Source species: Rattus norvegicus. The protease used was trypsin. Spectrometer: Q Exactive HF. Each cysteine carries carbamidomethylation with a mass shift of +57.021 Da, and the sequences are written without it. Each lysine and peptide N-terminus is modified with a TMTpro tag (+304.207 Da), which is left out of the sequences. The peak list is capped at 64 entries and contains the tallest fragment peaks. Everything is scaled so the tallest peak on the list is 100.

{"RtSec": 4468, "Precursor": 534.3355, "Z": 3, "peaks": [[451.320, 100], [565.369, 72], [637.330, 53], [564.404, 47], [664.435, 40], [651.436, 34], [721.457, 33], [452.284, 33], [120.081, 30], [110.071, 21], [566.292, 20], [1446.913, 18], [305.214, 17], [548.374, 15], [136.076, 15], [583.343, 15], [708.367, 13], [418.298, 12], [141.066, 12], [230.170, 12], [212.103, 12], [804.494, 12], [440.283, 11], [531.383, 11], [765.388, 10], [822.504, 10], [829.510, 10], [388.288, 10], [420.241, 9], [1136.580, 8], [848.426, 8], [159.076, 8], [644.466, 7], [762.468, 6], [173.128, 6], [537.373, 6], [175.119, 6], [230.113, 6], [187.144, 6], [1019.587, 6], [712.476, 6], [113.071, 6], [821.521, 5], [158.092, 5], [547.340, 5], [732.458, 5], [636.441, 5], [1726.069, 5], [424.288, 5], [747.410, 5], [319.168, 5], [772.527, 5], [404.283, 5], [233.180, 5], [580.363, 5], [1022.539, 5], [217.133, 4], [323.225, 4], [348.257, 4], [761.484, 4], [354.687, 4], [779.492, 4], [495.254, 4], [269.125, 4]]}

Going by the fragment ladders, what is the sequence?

Precursor m/z 534.3355, charge 3+, neutral mass 1599.985 Da.

Stepping through the y ions from the C-terminus, beginning from water plus a proton (19.018):
y1 451.320: +432.302 = K(+304.21)
y2 564.404: +113.084 = L/I
y3 651.436: +87.032 = S
y4 779.492: +128.056 = Q
Delta mass, final y ion to intact peptide (MH+): 821.50 = residues left unassigned

For the b series, read from the N-terminus and start from a proton (1.007):
b1 452.284: +451.277 = F with the terminal +304.21
b2 565.369: +113.085 = L/I
b3 664.435: +99.066 = V
b4 721.457: +57.022 = G
b5 822.504: +101.047 = T

The match is FLVGTQSLK (calculated mass 1599.985 Da). Note that the steps do not separate L from I.

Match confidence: 0.99
Explained peaks:
mz,ion
120.08,imm F
141.07,int(GT-H2O)
159.08,int(GT)
212.10,int(TQ-H2O)
230.11,int(TQ)
305.21,intact tag
424.29,a1
451.32,y1
452.28,b1
537.37,a2
564.40,y2
565.37,b2
636.44,a3
651.44,y3
664.44,b3
721.46,b4
761.48,y4-H2O
762.47,y4-NH3
779.49,y4
804.49,b5-H2O
822.50,b5
1019.59,b7-H2O